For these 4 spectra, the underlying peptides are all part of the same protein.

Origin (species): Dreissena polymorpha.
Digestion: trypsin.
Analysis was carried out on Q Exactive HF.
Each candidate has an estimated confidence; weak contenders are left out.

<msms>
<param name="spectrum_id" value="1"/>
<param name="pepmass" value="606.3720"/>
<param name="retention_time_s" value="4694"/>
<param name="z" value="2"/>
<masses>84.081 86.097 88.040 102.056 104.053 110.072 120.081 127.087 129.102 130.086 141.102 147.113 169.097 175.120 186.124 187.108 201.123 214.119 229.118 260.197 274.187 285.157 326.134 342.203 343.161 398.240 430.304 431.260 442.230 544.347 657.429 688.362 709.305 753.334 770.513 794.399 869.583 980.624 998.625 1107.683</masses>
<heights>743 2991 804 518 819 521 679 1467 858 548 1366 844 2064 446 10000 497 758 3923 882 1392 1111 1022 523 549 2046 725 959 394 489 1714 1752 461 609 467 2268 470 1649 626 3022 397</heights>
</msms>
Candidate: NVEVLLNGILK (confidence 99%)
Matched peaks: immonium K-NH3 at 84.081; immonium L/I at 86.097; immonium E at 102.056; y(1)-H2O at 129.102; y(1)-NH3 at 130.086; y(1) at 147.113; a(2) at 186.124; internal-VE-CO at 201.123; b(2) at 214.119; internal-VE at 229.118; y(2) at 260.197; internal-LNG at 285.157; b(3)-NH3 at 326.134; internal-EVL at 342.203; b(3) at 343.161; internal-LLNG at 398.240; y(4) at 430.304; b(4) at 442.230; y(5) at 544.347; y(6) at 657.429; y(7) at 770.513; y(8) at 869.583; y(9) at 998.625

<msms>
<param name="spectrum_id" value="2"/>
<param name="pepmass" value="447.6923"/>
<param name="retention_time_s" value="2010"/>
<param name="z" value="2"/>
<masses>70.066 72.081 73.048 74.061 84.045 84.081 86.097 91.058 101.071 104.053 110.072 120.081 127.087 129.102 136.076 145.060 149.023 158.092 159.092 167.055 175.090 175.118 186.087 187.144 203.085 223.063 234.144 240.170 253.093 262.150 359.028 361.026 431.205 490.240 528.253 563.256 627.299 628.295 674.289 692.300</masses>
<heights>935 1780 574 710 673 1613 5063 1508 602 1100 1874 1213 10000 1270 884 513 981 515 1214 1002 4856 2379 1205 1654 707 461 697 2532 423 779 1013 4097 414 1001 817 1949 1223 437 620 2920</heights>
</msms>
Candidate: AMEDWSR (confidence 95%)
Matched peaks: immonium E-H2O at 84.045; immonium M at 104.053; y(1)-NH3 at 158.092; immonium W at 159.092; a(2) at 175.090; y(1) at 175.118; b(2) at 203.085; y(2) at 262.150; y(3)-NH3 at 431.205; y(4) at 563.256; y(5)-H2O at 674.289; y(5) at 692.300

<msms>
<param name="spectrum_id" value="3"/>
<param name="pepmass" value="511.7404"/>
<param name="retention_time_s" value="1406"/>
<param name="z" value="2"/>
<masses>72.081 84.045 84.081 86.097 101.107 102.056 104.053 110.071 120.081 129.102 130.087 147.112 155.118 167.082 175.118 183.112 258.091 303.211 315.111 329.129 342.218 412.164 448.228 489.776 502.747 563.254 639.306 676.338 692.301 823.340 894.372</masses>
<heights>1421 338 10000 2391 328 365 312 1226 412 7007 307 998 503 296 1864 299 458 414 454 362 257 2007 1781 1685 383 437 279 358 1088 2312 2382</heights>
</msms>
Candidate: KAMEDWSR (confidence 99%)
Matched peaks: immonium E-H2O at 84.045; immonium K-NH3 at 84.081; a(1) at 101.107; immonium E at 102.056; immonium M at 104.053; y(1) at 175.118; b(2)-NH3 at 183.112; y(3) at 448.228; y(4) at 563.254; y(5) at 692.301; y(6) at 823.340; y(7) at 894.372

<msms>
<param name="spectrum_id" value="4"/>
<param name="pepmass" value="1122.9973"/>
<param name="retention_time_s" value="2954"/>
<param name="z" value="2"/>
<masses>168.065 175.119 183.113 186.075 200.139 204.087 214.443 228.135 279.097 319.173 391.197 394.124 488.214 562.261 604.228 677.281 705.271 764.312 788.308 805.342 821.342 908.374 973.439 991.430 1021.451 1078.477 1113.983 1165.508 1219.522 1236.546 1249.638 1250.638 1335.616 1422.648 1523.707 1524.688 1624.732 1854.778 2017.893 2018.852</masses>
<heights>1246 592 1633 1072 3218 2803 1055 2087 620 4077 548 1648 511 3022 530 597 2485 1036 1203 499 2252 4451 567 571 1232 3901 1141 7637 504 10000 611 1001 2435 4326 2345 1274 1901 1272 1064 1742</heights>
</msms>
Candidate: QVYDDTTSVASGLSGSDQDSGR (confidence 99%)
Matched peaks: y(1) at 175.119; a(2) at 200.139; b(2) at 228.135; internal-YD at 279.097; y(3) at 319.173; b(3) at 391.197; internal-YDD at 394.124; b(4)-H2O at 488.214; y(5) at 562.261; b(5)-NH3 at 604.228; y(6) at 677.281; b(6)-NH3 at 705.271; y(7) at 764.312; b(7)-H2O at 805.342; y(8) at 821.342; y(9) at 908.374; b(9)-H2O at 991.430; y(10) at 1021.451; y(11) at 1078.477; precursor-H2O^2+ at 1113.983; y(12) at 1165.508; y(13)-NH3 at 1219.522; y(13) at 1236.546; y(14) at 1335.616; y(15) at 1422.648; y(16) at 1523.707; y(17) at 1624.732; y(19) at 1854.778; y(20) at 2017.893

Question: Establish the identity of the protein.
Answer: Metalloendopeptidase (DPMN_149958, A0A9D4FCS7).